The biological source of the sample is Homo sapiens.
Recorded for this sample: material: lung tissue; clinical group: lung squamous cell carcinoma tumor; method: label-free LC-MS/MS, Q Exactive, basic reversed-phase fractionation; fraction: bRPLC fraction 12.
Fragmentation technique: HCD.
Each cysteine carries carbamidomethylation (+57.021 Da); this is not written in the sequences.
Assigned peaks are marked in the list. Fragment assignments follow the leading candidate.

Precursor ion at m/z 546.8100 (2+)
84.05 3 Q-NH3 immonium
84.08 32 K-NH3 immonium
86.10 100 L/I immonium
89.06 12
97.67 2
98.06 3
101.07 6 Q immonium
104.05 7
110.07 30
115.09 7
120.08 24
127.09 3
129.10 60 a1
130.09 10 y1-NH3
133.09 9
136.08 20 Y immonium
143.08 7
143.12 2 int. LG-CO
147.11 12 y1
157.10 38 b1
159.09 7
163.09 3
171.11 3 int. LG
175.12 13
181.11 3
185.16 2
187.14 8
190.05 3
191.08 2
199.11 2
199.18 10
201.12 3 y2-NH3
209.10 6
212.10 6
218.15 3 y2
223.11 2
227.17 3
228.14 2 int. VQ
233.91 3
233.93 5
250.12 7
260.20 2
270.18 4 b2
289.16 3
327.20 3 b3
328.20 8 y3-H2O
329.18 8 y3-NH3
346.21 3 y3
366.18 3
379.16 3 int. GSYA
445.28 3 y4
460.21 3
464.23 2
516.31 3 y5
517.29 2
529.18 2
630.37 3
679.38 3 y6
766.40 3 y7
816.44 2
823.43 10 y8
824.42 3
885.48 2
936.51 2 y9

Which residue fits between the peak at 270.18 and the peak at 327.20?
The interval measures 57.02 and matches glycine (G), residue mass 57.02.

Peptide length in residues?
Length: 10 residues.

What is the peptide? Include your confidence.
(carb)-LLGSYAVQAK
Probability: 0.90
Other contenders: none found

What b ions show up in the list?
b1, b2 and b3.